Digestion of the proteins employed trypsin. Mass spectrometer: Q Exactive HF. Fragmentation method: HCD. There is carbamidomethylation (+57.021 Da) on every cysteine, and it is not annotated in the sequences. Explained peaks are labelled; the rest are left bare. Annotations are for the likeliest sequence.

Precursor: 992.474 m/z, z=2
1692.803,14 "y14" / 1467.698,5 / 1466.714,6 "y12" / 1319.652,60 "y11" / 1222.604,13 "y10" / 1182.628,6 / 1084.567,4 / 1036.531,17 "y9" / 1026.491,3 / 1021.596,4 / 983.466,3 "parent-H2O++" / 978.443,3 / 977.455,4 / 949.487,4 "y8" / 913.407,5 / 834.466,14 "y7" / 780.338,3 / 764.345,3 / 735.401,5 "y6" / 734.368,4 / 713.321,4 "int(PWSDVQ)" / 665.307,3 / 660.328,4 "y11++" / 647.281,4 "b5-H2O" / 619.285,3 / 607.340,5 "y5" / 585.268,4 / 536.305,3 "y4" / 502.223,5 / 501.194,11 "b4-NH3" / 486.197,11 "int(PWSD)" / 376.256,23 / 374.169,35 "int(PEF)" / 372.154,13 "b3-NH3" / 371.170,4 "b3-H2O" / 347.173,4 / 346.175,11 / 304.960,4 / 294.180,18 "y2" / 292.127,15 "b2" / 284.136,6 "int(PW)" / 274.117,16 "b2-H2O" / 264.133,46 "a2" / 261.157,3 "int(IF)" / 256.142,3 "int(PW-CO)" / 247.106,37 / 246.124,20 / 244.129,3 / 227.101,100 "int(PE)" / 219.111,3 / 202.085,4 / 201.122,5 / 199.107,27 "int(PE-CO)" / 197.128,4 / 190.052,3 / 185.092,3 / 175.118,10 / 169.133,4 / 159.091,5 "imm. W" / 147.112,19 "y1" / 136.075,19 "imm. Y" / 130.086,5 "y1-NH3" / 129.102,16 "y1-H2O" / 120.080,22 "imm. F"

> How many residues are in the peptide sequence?
Residue count: 16.

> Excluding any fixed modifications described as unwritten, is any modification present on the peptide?
Negative.

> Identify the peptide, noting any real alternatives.
#1 QYPEFPWSDVQAEIFK (99%)

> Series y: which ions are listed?
y1, y2, y4, y5, y6, y7, y8, y9, y10, y11, y12 and y14.